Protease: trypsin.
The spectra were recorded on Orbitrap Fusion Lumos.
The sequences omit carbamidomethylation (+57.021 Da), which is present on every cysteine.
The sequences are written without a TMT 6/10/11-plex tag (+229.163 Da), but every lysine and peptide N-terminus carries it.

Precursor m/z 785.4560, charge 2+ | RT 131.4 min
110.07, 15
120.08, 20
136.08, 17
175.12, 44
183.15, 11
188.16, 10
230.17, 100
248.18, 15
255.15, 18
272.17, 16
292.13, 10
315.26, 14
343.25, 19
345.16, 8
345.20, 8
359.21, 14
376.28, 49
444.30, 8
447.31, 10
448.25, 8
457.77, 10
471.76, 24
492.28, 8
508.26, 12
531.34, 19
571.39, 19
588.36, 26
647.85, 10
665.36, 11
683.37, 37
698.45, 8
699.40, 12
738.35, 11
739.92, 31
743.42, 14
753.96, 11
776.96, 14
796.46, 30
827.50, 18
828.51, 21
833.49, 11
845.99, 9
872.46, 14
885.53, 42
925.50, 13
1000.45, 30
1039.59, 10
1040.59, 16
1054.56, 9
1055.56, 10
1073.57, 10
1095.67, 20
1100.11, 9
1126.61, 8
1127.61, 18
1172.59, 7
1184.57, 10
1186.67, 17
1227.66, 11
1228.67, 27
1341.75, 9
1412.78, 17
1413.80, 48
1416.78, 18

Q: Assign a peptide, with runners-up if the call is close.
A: LTSPDEISLLPR, probability 99%

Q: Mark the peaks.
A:
ion	m/z
y1	175.12
cleaved tag	230.17
y2-NH3	255.15
y2	272.17
a1	315.26
b1	343.25
b2	444.30
y8 2+	471.76
b3	531.34
y6	698.45
b5	743.42
parent-NH3 2+	776.96
y7	827.50
b6	872.46
y8-NH3	925.50
y9	1039.59
b8-H2O	1054.56
b8-H2O iso1	1055.56
y10	1126.61
y11	1227.66

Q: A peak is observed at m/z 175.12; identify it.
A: m/z 175.12 is labelled y1, which refers to the last residue (R), charge 1+.